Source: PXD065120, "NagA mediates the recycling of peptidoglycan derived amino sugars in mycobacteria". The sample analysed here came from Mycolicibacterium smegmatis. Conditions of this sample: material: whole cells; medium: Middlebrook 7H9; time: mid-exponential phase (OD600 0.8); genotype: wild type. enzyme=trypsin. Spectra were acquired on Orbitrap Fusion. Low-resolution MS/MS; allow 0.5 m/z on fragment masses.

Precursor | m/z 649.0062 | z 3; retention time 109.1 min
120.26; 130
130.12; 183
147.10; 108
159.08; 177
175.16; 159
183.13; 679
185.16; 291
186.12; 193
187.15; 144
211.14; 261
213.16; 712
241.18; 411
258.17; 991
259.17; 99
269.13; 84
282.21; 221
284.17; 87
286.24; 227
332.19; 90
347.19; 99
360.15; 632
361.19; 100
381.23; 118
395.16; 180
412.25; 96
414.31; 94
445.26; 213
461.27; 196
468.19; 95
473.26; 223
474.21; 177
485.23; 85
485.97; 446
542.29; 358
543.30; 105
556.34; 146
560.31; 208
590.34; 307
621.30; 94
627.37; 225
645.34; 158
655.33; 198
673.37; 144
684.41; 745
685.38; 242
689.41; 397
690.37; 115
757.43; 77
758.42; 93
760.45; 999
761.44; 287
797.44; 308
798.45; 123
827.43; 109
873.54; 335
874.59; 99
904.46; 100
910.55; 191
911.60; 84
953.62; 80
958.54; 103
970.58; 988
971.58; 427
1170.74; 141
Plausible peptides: {"VIAPDFNFMLIGAAFYR": "very strong"}
Modifications: none
Precursor mass error: -0.0 ppm
Share of listed intensity explained: 25%
Bonds covered: 12 of 16
Protein match: SnoaL-like domain-containing protein (MSMEG_0636, A0QQ58)
Measured neutral mass: 1943.997 Da
Order not fixed by the main ion series: V1-I2, D5-N7, F15-Y16
Peaks accounted for:
175.16,y1
485.23,y3
556.34,y4
627.37,y5
684.41,y6
797.44,y7
910.55,y8
213.16,b2
284.17,b3
381.23,b4
757.43,b7
904.46,b8
185.16,a2
468.19,y3-NH3 or a5
120.26,immonium F
685.38,y6 13C
798.45,y7 13C
911.60,y8 13C